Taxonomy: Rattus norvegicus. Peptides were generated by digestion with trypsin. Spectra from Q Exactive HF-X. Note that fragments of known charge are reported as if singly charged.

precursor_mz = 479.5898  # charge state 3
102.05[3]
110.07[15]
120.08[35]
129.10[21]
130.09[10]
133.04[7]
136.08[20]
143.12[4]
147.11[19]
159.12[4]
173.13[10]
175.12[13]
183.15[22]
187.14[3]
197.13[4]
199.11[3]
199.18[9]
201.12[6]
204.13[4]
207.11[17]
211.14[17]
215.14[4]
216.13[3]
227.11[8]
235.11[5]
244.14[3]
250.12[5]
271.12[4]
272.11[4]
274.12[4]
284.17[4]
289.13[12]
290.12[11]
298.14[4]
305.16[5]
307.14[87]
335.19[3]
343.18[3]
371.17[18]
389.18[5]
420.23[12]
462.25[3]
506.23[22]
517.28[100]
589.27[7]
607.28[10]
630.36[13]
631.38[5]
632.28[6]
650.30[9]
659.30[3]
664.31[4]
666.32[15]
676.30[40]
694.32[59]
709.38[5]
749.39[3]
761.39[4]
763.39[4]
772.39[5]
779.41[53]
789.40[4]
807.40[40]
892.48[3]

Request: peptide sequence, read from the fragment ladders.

Precursor record: m/z 479.5898 | charge 3+ | neutral mass 1435.748 Da.

y series | from C-terminus | start H2O + H+ (19.018):
y1 147.11: +128.09 = K
y2 307.14: +160.03 = C(+57.02)
y3 420.23: +113.09 = L/I
y4 517.28: +97.05 = P
y5 630.36: +113.08 = L/I
From the end of the y ladder to the whole peptide (MH+): 806.39 = a gap of unknown composition

b fragments, read from the N-terminus, starting with one proton (1.007):
b2 244.14: +243.13 = a gap that fits D + K, or R + S (order open)
b4 506.23: +262.09 = a gap that fits D + F, or M + M (order open)
b5 607.28: +101.05 = T
b6 694.32: +87.04 = S
b7 807.40: +113.08 = L/I

Result: [gap 243.13][gap 262.09]TSLLPLC[Carbamidomethyl]K, incomplete where a mass is shown. L = Leu or Ile.

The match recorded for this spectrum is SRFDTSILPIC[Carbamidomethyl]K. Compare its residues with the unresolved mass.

243.13: SR, 243.133 by calculation
262.09: FD, 262.095 by calculation
Its calculated mass is 1435.749 Da, and the precursor gives 1435.748.

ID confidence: firm
Peak identities:
  120.08 Imm-F
  129.10 y1-18
  130.09 y1-17
  133.04 Imm-C(cam)
  147.11 y1
  173.13 internal SI-28
  183.15 internal LP-28
  201.12 internal SI
  211.14 internal LP
  244.14 b2
  289.13 y2-18
  290.12 y2-17
  307.14 y2
  371.17 internal PIC[Carbamidomethyl]
  420.23 y3
  506.23 b4
  517.28 y4
  589.27 b5-18
  607.28 b5
  630.36 y5
  666.32 a6
  676.30 b6-18
  694.32 b6
  779.41 a7
  807.40 b7